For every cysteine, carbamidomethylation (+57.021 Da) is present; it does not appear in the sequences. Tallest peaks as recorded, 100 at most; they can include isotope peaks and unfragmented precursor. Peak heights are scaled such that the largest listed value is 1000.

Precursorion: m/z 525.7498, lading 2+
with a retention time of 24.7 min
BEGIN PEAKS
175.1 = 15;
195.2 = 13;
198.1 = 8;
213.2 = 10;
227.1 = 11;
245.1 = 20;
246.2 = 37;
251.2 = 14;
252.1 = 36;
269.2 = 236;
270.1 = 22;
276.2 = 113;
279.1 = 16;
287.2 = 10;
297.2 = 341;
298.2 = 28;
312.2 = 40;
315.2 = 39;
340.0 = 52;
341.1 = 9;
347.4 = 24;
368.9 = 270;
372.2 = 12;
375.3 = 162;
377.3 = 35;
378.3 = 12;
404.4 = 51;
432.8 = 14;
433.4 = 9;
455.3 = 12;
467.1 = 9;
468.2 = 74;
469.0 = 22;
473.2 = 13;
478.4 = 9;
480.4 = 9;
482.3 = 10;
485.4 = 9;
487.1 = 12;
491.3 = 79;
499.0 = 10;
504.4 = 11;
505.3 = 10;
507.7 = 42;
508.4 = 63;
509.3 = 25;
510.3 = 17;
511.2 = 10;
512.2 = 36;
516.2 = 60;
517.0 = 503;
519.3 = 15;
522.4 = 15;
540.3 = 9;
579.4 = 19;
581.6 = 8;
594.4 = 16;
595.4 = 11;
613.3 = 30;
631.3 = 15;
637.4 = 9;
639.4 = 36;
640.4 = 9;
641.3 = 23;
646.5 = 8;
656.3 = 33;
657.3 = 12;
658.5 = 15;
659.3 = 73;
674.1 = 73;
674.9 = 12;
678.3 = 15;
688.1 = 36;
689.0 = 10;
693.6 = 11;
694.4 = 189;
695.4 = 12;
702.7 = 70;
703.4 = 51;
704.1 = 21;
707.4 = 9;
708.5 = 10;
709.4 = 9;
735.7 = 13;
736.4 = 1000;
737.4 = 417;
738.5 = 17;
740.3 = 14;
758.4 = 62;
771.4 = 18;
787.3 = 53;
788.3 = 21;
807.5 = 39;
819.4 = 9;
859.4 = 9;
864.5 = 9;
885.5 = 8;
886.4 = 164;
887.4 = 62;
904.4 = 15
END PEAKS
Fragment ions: y2 (246.2); y3 (377.3); y5 (639.4); y6 (736.4); y6++ (368.9); y7 (807.5); y7++ (404.4); b4 (315.2); b7 (674.1); b4-H2O (297.2); b7-H2O (656.3); b8-H2O (787.3); b9-H2O (886.4); p-H2O++ (517.0); y3 isotope (378.3); y5 isotope (640.4); b7-H2O isotope (657.3); y6 isotope (737.4); b8-H2O isotope (788.3); b9-H2O isotope (887.4)
Leading candidate: EGGAPDFMVK (99%)
Modifications: none
Theoretical neutral mass: 1049.4852 Da
Precursor error: -0.1 ppm
Intensity explained: 58%
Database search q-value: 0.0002
From protein: Iron-sulfur cluster carrier protein (B2M23_16630, A0AAC9QWX4)
Species: Eubacterium limosum
Measured neutral mass: 1049.485 Da

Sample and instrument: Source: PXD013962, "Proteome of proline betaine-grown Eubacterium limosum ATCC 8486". organism=Eubacterium limosum. The sample: strain: ATCC 8486; material: cells; medium: defined medium with 50 mM proline betaine; treatment: growth substrate proline betaine. Proteolytic enzyme: trypsin. The mass spectrometer used for acquisition was Orbitrap Fusion. The fragment scans are low resolution (about ±0.5 m/z).